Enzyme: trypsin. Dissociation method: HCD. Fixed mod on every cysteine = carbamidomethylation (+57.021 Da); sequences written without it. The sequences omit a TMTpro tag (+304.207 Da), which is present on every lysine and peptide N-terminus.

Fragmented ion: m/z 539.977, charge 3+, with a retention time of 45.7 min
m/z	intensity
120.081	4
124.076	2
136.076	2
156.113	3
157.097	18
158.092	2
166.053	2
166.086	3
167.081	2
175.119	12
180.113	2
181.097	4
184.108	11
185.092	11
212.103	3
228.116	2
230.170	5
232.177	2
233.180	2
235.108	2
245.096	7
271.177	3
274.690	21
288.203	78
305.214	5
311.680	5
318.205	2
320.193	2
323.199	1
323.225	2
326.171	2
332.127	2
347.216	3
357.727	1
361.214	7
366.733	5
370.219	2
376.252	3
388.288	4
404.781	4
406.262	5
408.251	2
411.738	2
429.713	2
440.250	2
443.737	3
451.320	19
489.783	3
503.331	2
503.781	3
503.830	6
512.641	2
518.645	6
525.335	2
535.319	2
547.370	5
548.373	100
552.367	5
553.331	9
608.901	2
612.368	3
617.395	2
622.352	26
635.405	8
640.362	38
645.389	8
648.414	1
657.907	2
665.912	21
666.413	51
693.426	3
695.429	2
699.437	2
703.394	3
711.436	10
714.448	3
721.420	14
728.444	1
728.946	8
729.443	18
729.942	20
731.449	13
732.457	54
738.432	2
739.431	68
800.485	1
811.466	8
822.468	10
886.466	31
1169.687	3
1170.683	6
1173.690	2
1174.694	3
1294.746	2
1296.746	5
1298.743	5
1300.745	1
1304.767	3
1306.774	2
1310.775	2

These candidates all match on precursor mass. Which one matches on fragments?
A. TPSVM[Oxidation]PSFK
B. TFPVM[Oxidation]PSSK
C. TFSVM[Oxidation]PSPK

C, namely TFSVM[Oxidation]PSPK.

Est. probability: 0.99
Fragment matches:
120.081: imm(F)
157.097: internal-PS-CO
167.081: internal-PS-H2O
185.092: internal-PS
235.108: internal-FS
245.096: internal-M[Oxidation]P
274.690: y2++
305.214: intact tag
318.205: y3++
332.127: internal-M[Oxidation]PS
357.727: y4-H2O++
366.733: y4++
406.262: b1
408.251: y5-CH4SO++
440.250: y5++
451.320: y1
489.783: y6++
518.645: prec-CH4SO+++
525.335: a2
535.319: b2-H2O
548.373: y2
553.331: b2
612.368: a3
617.395: y3-H2O
622.352: b3-H2O
635.405: y3
640.362: b3
711.436: a4
714.448: y4-H2O
721.420: b4-H2O
732.457: y4
739.431: b4
822.468: b5-CH4SO
886.466: b5